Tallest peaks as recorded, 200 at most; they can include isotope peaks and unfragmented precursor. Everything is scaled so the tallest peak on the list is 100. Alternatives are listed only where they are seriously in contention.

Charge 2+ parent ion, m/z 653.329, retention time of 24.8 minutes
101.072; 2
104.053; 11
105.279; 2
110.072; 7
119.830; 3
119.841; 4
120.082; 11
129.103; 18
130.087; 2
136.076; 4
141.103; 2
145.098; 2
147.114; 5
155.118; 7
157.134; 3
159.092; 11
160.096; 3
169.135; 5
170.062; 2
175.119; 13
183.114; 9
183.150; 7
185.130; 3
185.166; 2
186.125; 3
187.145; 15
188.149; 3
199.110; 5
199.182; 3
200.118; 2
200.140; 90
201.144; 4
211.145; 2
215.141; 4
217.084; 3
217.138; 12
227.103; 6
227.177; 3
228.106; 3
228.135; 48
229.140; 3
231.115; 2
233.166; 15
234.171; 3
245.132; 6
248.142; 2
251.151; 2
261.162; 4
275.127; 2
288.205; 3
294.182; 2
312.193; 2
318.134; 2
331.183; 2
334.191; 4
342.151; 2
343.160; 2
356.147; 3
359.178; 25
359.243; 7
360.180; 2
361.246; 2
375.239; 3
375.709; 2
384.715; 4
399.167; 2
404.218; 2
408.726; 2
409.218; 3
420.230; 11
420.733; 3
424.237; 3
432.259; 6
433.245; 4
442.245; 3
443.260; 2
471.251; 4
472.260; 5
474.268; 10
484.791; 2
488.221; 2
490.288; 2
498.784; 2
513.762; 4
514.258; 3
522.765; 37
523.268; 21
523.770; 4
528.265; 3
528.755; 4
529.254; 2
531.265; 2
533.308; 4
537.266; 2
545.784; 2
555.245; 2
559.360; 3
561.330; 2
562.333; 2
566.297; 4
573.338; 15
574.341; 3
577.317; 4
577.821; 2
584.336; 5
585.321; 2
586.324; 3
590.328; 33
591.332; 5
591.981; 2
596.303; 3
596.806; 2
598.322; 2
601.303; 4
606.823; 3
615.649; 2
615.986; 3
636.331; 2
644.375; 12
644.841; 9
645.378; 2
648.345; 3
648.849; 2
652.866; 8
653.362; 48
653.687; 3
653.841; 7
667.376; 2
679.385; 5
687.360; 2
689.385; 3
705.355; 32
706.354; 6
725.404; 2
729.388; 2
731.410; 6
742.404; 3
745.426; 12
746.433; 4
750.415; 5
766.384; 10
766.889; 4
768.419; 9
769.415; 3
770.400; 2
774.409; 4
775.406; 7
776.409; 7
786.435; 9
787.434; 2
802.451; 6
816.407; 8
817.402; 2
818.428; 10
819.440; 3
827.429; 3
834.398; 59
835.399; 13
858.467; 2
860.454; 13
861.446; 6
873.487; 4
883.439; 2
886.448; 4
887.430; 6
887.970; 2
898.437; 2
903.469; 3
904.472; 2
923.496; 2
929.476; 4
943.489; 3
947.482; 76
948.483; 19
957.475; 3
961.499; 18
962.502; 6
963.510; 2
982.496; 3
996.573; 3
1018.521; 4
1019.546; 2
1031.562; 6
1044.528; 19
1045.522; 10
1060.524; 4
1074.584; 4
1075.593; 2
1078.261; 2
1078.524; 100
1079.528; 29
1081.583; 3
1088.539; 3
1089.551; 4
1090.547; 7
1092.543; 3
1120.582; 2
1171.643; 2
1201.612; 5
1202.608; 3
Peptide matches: {"NIMLEDGTGSIR": "almost certain, 99%"}
Modifications: none | Formula: C53H92N16O20S | Calculated mass: 1304.6395 Da | Intensity explained: 43% | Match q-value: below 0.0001 | Protein match: Replication protein A (rpa, Q6LYF9) | Protein positions: 433-444 | Protein's organism: Methanococcus maripaludis | Observed mass: 1304.643 Da
Fragment assignments: 1078.524 y10; 200.140 a2; 947.482 y9; 834.398 y8; 228.135 b2; 590.328 y6; 705.355 y7; 1079.528 y10+i; 359.178 b3; 948.483 y9+i; 835.399 y8+i; 175.119 y1; 217.138 int. IM-CO; 104.053 imm. M; 245.132 int. IM; 706.354 y7+i; 432.259 y4; 591.332 y6+i; 472.260 b4; 601.303 b5; 201.144 a2+i; 929.476 y9-H2O; 533.308 y5; 596.303 y11(2+); 288.205 y2; 229.140 b2+i; 375.239 y3; 360.180 b3+i; 331.183 a3; 342.151 b3-NH3; 596.806 y11(2+)+i
Looks chimeric with: LFPEEQAETLK/2 at m/z 652.84, with 147.114 y1; 261.162 b2; 361.246 y3; 490.288 y4; 561.330 y5; 689.385 y6; 818.428 y7; 1044.528 y9

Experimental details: Organisms in this study: Nitratidesulfovibrio vulgaris str. Hildenborough and Methanococcus maripaludis S2. Sample conditions: material: whole cells; medium: CCMA medium, anaerobic, 37 °C; time: stationary phase. For digestion, trypsin was used. For these measurements the instrument was Orbitrap Exploris 480 and fragmentation was done by HCD.